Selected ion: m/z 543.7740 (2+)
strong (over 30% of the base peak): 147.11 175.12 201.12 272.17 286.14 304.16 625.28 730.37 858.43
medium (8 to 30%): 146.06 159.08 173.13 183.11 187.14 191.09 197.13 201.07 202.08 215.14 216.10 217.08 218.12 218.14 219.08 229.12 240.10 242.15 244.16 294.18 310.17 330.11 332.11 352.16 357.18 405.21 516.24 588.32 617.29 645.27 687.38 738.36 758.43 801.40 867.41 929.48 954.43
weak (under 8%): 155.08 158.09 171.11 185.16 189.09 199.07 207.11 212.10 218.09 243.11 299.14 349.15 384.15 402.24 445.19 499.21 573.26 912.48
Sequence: DLGALTPDER (prob. 99%)
Mods: none
Bonds covered: 7 of 9
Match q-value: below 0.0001
Neutral mass: 1085.533 Da
Order not fixed by the main ion series: D1-L2, P7-D8
Fragment matches:
175.12: y1
304.16: y2
516.24: y4
617.29: y5
730.37: y6
801.40: y7
858.43: y8
229.12: b2
286.14: b3
357.18: b4
158.09: y1-17
499.21: y4-17
201.12: a2
171.11: int. LG
187.14: int. LT-28
197.13: int. LT-18
215.14: int. LT
242.15: int. LGA

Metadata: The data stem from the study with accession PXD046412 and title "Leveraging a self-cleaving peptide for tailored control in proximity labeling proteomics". This one is from Homo sapiens. The study tests a T2A self-cleaving peptide and a non-cleavable mutant as matched controls for TurboID proximity labeling, so that the protein of interest is present in both experimental and control setups. It is applied to find interactors of the glucocorticoid receptor and the SARS-CoV-2 nucleocapsid and NSP7 proteins in doxycycline-inducible human cells. Recorded for this sample: material: cells; extract: streptavidin pull-down of biotinylated proteins. Proteins were proteolysed with trypsin. The experiment used Q Exactive HF as its mass spectrometer. Charge deconvolution was applied to those fragments whose charge was readable.